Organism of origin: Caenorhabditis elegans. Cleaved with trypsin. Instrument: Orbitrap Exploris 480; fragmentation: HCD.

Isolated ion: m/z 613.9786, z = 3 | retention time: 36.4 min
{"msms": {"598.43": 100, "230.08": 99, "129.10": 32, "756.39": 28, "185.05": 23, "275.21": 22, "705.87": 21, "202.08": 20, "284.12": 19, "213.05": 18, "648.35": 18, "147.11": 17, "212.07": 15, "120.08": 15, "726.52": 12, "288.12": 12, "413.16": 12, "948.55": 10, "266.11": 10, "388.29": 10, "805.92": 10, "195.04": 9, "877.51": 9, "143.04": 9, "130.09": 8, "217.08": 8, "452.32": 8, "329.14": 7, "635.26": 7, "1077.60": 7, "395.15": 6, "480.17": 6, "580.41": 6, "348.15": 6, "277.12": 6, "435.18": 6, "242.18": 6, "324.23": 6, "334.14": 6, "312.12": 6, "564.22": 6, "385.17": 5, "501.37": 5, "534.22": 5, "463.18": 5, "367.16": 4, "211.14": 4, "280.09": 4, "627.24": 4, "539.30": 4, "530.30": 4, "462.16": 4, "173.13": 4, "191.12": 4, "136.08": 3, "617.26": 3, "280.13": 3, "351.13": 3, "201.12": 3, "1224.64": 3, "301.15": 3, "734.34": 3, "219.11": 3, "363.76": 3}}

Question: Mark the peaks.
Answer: 120.08 (immonium F), 129.10 (y1-18), 130.09 (y1-17), 147.11 (y1), 173.13 (int VT-28), 191.12 (int AF-28), 201.12 (int VT), 202.08 (a2), 211.14 (int PL), 212.07 (b2-18), 213.05 (b2-17), 217.08 (int TD), 219.11 (int AF), 230.08 (b2), 242.18 (int LK), 275.21 (y2), 277.12 (int FE), 280.09 (int C[Trioxidation]K), 288.12 (int TDA), 301.15 (a3), 312.12 (b3-17), 324.23 (int PLL), 329.14 (b3), 334.14 (int DAF), 348.15 (int AFE), 351.13 (int AC[Trioxidation]K), 363.76 (y6^2), 388.29 (y3), 413.16 (b4-17), 452.32 (int KPLL), 463.18 (int DAFE), 480.17 (int EAC[Trioxidation]K), 501.37 (y4), 530.30 (y9-18^2), 539.30 (y9^2), 598.43 (y5), 648.35 (y11^2), 705.87 (y12^2), 726.52 (y6), 756.39 (y13^2), 805.92 (y14^2), 877.51 (y7), 948.55 (y8), 1077.60 (y9)

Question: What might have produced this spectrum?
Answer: DNVTDAFEAC[Trioxidation]KPLLKK
Posterior probability: 90%

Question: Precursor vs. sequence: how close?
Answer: Expected m/z 613.9767; deviation +3.0 ppm.